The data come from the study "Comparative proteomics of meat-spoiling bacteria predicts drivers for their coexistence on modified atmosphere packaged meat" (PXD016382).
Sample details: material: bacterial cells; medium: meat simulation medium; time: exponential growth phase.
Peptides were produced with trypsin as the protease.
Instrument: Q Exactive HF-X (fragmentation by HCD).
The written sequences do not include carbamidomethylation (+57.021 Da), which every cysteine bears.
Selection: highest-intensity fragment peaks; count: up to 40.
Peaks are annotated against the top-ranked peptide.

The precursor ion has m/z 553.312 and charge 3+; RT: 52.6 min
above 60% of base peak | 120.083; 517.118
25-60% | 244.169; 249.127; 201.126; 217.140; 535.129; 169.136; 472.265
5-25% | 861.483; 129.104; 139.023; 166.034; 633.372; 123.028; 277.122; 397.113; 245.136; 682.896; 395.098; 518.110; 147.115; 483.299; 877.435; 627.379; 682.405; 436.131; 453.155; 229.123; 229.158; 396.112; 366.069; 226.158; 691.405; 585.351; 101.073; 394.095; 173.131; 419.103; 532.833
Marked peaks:
ion	m/z
y1	147.115
y2	244.169
y4	472.265
y5	585.351
y11++	627.379
y12++	691.405
b2	277.122
y1-H2O	129.104
y2-H2O	226.158
y12-H2O++	682.405
y12-NH3++	682.896
a2	249.127
immonium Q	101.073
immonium F	120.083
Proposed sequence: FEQALNELKIPMPK (0.90)
Modifications: none
Formula: C76H124N18O21S
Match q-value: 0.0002
Neutral mass: 1656.914 Da